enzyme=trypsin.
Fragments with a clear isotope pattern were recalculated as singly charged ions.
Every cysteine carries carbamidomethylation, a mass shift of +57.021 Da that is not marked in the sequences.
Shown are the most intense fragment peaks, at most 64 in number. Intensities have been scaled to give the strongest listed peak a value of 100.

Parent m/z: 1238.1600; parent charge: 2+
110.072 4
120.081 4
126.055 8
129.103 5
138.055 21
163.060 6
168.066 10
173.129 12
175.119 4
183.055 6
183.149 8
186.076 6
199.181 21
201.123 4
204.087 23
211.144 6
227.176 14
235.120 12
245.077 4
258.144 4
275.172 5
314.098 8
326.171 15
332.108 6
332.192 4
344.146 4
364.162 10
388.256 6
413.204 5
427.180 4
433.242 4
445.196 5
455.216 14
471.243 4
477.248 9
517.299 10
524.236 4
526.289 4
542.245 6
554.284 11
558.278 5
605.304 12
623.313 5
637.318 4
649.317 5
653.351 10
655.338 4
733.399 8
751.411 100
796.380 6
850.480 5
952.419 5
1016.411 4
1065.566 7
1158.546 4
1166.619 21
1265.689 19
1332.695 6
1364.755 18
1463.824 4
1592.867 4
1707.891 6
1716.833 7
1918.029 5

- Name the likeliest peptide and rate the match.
  LIEDSPIDEVVVTNTVPHELQK
Match confidence: 0.90

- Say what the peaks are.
  * 110.072 = imm. H
* 129.103 = y(1)-H2O
* 173.129 = int VT-CO
* 183.149 = int PI-CO
* 199.181 = a(2)
* 201.123 = int VT
* 211.144 = int PI
* 227.176 = b(2)
* 235.120 = int PH
* 245.077 = int ED
* 258.144 = y(2)-NH3
* 275.172 = y(2)
* 314.098 = int EDS-H2O
* 326.171 = int PID
* 332.108 = int EDS
* 344.146 = int DEV
* 364.162 = int PHE
* 388.256 = y(3)
* 413.204 = int DSPI
* 445.196 = int IEDS
* 455.216 = int PIDE
* 471.243 = b(4)
* 477.248 = int PHEL
* 517.299 = y(4)
* 554.284 = int PIDEV
* 558.278 = b(5)
* 605.304 = int PHELQ
* 637.318 = b(6)-H2O
* 653.351 = int PIDEVV
* 733.399 = y(6)-H2O
* 751.411 = y(6)
* 850.480 = y(7)
* 1065.566 = y(9)
* 1166.619 = y(10)
* 1265.689 = y(11)
* 1364.755 = y(12)
* 1463.824 = y(13)
* 1592.867 = y(14)
* 1707.891 = y(15)
* 1918.029 = y(17)

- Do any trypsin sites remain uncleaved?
  None present.

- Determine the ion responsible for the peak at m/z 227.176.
  m/z 227.176 is identified as b(2), representing the first 2 residues (LI), charge 1+.

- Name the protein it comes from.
  SFRICE_005562 (SFRICE_005562, A0A2H1VT34, Spodoptera frugiperda), residues 322 to 343; it is shared, with other genes numbering 1.